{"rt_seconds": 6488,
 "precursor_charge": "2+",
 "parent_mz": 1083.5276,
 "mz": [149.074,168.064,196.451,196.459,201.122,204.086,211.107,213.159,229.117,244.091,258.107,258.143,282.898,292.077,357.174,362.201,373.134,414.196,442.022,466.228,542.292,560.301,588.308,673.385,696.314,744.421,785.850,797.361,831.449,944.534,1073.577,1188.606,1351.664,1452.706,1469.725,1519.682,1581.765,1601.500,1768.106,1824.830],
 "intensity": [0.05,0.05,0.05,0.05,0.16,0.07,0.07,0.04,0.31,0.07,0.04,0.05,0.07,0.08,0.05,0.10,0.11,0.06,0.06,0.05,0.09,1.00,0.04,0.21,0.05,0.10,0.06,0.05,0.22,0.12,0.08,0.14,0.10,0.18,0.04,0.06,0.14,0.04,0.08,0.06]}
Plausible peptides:
* EVIDQETYDEISALPTSQK, 99%
Modifications: none
Formula: C93H148N22O37
Monoisotopic mass: 2165.0376 Da
Mass error: +1.4 ppm
Explained intensity: 81%
Bonds covered: 13 of 18
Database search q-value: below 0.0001
Protein: PYD and CARD domain containing (LOC115567534, A0A671Y652)
Organism: Sparus aurata
Neutral mass: 2165.041 Da
Residues the ladder does not order: E1-V2, D4-Q5, P15-T16, S17-K19
Labelled peaks:
m/z 362.201: y3
m/z 560.301: y5
m/z 673.385: y6
m/z 744.421: y7
m/z 831.449: y8
m/z 944.534: y9
m/z 1073.577: y10
m/z 1188.606: y11
m/z 1351.664: y12
m/z 1452.706: y13
m/z 1581.765: y14
m/z 1824.830: y16
m/z 229.117: b2
m/z 258.143: y2-NH3
m/z 542.292: y5-H2O
m/z 211.107: b2-H2O
m/z 696.314: b6-H2O
m/z 797.361: b7-H2O
m/z 201.122: a2
m/z 213.159: VI internal
m/z 244.091: DQ internal
m/z 258.107: QE internal
m/z 357.174: IDQ internal
m/z 373.134: DQE internal
m/z 414.196: PTSQ internal

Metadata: The sample analysed here came from Sparus aurata. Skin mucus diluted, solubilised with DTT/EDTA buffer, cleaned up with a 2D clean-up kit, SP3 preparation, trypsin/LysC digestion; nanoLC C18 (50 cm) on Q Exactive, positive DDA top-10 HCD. Recorded for this sample: material: skin mucus; treatment: hypoxia. The digestion used trypsin. Instrument: Q Exactive.